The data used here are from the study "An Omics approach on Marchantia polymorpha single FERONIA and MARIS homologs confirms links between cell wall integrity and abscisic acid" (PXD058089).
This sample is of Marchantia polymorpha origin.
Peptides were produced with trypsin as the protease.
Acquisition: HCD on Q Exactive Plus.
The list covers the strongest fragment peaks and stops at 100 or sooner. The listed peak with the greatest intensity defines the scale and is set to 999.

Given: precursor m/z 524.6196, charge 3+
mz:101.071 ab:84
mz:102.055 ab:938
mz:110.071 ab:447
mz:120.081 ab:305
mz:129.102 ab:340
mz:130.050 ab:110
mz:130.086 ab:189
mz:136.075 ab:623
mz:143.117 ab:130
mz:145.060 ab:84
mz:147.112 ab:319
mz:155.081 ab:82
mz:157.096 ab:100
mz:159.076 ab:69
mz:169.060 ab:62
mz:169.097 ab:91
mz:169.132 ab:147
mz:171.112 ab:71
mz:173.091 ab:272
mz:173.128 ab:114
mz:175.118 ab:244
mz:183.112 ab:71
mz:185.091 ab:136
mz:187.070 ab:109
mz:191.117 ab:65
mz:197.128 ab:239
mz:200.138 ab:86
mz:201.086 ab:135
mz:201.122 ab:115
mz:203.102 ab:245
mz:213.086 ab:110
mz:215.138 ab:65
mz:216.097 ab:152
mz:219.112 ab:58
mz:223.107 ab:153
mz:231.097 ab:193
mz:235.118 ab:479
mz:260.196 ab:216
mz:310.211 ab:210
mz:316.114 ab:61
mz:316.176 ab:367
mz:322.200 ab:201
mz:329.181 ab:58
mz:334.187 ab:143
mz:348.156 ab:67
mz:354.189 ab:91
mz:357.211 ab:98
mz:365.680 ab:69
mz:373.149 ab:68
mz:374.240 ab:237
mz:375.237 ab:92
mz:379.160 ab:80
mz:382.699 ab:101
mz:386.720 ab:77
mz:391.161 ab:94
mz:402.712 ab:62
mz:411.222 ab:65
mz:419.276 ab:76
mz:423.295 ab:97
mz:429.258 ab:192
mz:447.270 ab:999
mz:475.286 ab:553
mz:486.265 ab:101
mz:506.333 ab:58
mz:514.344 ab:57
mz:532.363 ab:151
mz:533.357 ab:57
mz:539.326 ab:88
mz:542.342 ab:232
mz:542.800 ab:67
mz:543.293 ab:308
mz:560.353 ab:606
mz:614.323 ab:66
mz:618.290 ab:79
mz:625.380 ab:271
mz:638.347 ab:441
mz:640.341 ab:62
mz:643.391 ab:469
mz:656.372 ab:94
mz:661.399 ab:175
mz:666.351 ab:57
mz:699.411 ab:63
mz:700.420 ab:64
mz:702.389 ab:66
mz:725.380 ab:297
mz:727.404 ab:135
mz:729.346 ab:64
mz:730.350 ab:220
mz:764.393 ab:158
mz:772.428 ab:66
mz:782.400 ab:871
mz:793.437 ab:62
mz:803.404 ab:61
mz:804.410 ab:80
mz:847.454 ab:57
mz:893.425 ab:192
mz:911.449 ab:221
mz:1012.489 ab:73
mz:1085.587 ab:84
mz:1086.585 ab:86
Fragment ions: y1 +K 147.112 | y2 +L 260.196 | y3 +N 374.240 | y4 +T 475.286 | y5 +Y 638.347 | y6 +S 725.380 | y7 +G 782.400 | y8 +E 911.449 | y9 +T 1012.489 | b2 +HP 235.118 | b3 +V 334.187 | b4 +L 447.270 | b5 +I 560.353 | b6 +T 661.399 | y1-H2O 129.102 | y1-NH3 130.086 | y3-NH3 357.211 | y6-H2O^2+ 354.189 | y7-H2O 764.393 | y7-H2O^2+ 382.699 | y8-H2O 893.425 | b3-H2O 316.176 | b4-H2O 429.258 | b5-H2O 542.342 | b6-H2O 643.391 | b6-H2O^2+ 322.200 | b7-H2O 772.428 | b7-H2O^2+ 386.720 | a4 419.276 | int. GS 145.060 | int. EG-CO 159.076 | int. EG-H2O 169.060 | int. PV-CO 169.132 | int. EG 187.070 | int. PV 197.128 | int. TE-CO 203.102 | int. TE-H2O 213.086 | int. IT 215.138 | int. TN 216.097 | int. TE 231.097 | int. PVL 310.211 | int. TNL 329.181 | int. YTN 379.160 | int. PVLI 423.295 | immonium E 102.055 | immonium H 110.071 | immonium Y 136.075
Candidate: HPVLITEGSYTNLK
Reliability: 0.99
Elemental formula: C71H114N18O22; Mass error: +0.9 ppm; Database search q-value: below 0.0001; Residues the ladder does not order: H1-P2
Another precursor seems to contribute: SRLEQLIPEEQAR (3+, m/z 523.62): y1 175.118 | b4 486.265 | b5 614.323 | b6 727.404 | y6 729.346